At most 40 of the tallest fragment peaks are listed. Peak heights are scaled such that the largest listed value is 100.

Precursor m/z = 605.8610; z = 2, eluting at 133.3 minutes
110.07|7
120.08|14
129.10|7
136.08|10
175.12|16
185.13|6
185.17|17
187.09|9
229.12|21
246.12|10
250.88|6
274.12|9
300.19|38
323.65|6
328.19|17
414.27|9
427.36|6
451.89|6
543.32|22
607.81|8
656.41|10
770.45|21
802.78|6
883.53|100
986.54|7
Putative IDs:
  LDVKPLEAVAR 85%
  none of these 15%
Share of listed intensity explained: 49%; Backbone bonds with an ion: 3 of 10; From protein: Fibrous sheath-interacting protein 2 (FSIP2, Q5CZC0); Position in protein: 6603-6613; Taxon: Homo sapiens; Residues whose order the peaks leave open: L1-D2, K4-A10
Labelled peaks: 175.12 is y1, 883.53 is y8, 229.12 is b2, 328.19 is b3, 300.19 is a3

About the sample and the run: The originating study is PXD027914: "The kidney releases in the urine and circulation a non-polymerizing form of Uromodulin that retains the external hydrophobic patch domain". Taxon: Homo sapiens. Recorded for this sample: material: urine; method: Orbitrap Exploris 480, FAIMS 3 compensation voltages, 180 min gradient. The digestion used trypsin. Fragmentation mode: HCD.